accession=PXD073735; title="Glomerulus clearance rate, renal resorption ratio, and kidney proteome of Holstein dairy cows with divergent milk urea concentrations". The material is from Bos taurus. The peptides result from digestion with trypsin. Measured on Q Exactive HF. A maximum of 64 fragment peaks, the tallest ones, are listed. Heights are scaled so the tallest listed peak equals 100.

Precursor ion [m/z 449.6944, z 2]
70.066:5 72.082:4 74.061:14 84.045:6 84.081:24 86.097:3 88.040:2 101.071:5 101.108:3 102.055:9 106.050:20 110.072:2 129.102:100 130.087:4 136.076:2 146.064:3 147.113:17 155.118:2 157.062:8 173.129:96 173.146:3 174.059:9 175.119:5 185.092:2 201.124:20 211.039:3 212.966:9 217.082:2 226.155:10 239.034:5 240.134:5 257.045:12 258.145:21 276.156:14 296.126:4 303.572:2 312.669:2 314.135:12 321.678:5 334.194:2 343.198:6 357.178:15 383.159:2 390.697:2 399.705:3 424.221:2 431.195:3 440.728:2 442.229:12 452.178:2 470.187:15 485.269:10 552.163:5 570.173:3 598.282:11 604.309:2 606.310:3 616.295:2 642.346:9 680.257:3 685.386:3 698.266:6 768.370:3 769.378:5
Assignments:
106.050 → y1
257.045 → y2
570.173 → y5
698.266 → y6
201.124 → b2
642.346 → b6
321.678 → b6²⁺
88.040 → y1-H2O
239.034 → y2-H2O
552.163 → y5-H2O
680.257 → y6-H2O
312.669 → b6-H2O²⁺
74.061 → a1
173.129 → a2
296.126 → int. PSE-H2O
314.135 → int. PSE
442.229 → int. KPSE
70.066 → P immonium
72.082 → V immonium
84.045 → E-H2O immonium
84.081 → K-NH3 immonium
101.108 → K immonium
102.055 → E immonium
Candidate: TVKPSEC[Trioxidation]S, probability 0.90
Elemental formula: C34H59N9O17S | Calculated monoisotopic mass: 897.3750 Da | Intensity explained: 46% | Bonds covered: 4 of 7 | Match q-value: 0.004